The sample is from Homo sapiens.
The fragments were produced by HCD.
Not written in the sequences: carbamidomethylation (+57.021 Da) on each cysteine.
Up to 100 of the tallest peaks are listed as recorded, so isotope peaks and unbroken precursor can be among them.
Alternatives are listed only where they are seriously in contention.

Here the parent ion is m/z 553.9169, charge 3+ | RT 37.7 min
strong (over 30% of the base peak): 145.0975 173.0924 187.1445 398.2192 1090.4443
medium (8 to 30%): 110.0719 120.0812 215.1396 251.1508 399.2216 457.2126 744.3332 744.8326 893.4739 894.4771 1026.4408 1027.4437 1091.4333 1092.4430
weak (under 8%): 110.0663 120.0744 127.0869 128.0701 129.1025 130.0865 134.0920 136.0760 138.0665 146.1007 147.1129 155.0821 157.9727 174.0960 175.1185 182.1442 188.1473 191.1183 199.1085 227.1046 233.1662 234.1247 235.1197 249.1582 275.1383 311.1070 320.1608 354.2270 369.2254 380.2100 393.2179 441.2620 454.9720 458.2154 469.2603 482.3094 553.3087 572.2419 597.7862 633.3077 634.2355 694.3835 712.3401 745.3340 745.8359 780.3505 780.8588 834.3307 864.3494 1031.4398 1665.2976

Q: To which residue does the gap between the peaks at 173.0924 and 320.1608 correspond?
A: Gap 147.0684: phenylalanine (F), residue mass 147.0684.

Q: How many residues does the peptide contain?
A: It contains 13 residues.

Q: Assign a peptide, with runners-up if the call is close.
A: TAFLHPEEYDYM[Oxidation]K, 0.99

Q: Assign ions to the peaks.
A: 147.1129 y1, 457.2126 y3, 572.2419 y4, 864.3494 y6, 1090.4443 y8, 744.3332 y11^2+, 173.0924 b2, 320.1608 b3, 129.1025 y1-18, 130.0865 y1-17, 393.2179 y3-64, 1026.4408 y8-64, 155.0821 b2-18, 145.0975 a2, 199.1085 internal PE-28, 227.1046 internal PE, 235.1197 internal HP, 251.1508 internal LH, 311.1070 internal YM[Oxidation], 398.2192 internal FLH, 469.2603 internal AFLH, 634.2355 internal PEEYD, 110.0719 imm(H), 120.0812 imm(F), 136.0760 imm(Y), 146.1007 a2 iso1, 174.0960 b2 iso1, 399.2216 internal FLH iso1, 458.2154 y3 iso1, 744.8326 y11^2+ iso1, 745.3340 y11^2+ iso2, 745.8359 y11^2+ iso3, 1027.4437 y8-64 iso1